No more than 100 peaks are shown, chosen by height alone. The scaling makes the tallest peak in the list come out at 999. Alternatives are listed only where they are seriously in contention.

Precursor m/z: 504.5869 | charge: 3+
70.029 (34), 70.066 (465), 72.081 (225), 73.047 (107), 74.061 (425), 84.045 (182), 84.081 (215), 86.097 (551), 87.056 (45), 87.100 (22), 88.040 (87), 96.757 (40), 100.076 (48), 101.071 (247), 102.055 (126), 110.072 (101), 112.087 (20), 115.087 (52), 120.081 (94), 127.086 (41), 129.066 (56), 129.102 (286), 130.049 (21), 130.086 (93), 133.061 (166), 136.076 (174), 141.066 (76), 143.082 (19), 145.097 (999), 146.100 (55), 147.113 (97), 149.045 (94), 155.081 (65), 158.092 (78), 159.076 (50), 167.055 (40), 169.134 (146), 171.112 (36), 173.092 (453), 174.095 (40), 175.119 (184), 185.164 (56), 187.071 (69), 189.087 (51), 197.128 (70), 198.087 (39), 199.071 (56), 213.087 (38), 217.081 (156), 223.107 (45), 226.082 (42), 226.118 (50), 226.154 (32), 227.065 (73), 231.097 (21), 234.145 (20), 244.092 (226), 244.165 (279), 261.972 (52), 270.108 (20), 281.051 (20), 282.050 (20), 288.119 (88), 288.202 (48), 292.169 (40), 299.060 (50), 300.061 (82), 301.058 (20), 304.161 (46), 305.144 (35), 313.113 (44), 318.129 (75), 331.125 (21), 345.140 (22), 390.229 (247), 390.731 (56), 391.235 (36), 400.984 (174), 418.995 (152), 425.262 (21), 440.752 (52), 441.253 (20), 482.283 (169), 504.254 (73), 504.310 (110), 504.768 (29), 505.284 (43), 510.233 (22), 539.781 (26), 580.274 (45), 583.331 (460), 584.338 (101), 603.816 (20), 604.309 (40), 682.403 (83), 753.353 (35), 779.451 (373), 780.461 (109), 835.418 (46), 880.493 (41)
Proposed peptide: TADQSETPVTGHIR, high, 99%
Formula: C62H102N20O24 | Calculated mass: 1510.7376 Da | Error: +0.8 ppm | Intensity explained: 68% | Bond coverage: 10 of 13 | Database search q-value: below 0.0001 | Neutral mass: 1510.739 Da | Stretches of unproven order: T1-A2, Q4-E6
Fragment matches: P immonium at 70.066 | V immonium at 72.081 | a1 at 74.061 | E-H2O immonium at 84.045 | L/I immonium at 86.097 | L/I immonium isotope at 87.100 | D immonium at 88.040 | Q immonium at 101.071 | E immonium at 102.055 | H immonium at 110.072 | R-NH3 immonium at 112.087 | int(TG-H2O) at 141.066 | a2 at 145.097 | a2 isotope at 146.100 | b2-H2O at 155.081 | y1-NH3 at 158.092 | int(TG) at 159.076 | int(PV-CO) at 169.134 | b2 at 173.092 | b2 isotope at 174.095 | y1 at 175.119 | int(AD) at 187.071 | int(SE-CO) at 189.087 | int(PV) at 197.128 | int(SE-H2O) at 199.071 | int(ET-H2O) at 213.087 | int(SE) at 217.081 | int(ET) at 231.097 | int(DQ) at 244.092 | b3-H2O at 270.108 | b3 at 288.119 | y2 at 288.202 | y5(2+) at 292.169 | int(DQS-H2O) at 313.113 | int(SET) at 318.129 | int(DQS) at 331.125 | int(QSE) at 345.140 | y7(2+) at 390.229 | y7(2+) isotope at 390.731 | y7(2+) 2nd isotope at 391.235 | y3 at 425.262 | y8(2+) at 440.752 | y8(2+) isotope at 441.253 | y4 at 482.283 | y10-H2O(2+) at 539.781 | y5 at 583.331 | y5 isotope at 584.338 | y11-H2O(2+) at 603.816 | y11-NH3(2+) at 604.309 | y6 at 682.403 | y7 at 779.451 | y7 isotope at 780.461 | y8 at 880.493

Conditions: Sampled organism(s): Trichoplax sp. H2. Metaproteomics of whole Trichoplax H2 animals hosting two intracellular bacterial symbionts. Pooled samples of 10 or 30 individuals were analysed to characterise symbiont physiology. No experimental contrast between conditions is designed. Recorded for this sample: material: whole animals. Enzyme used for proteolysis: trypsin. Fragment spectra were generated by HCD and measured on Q Exactive.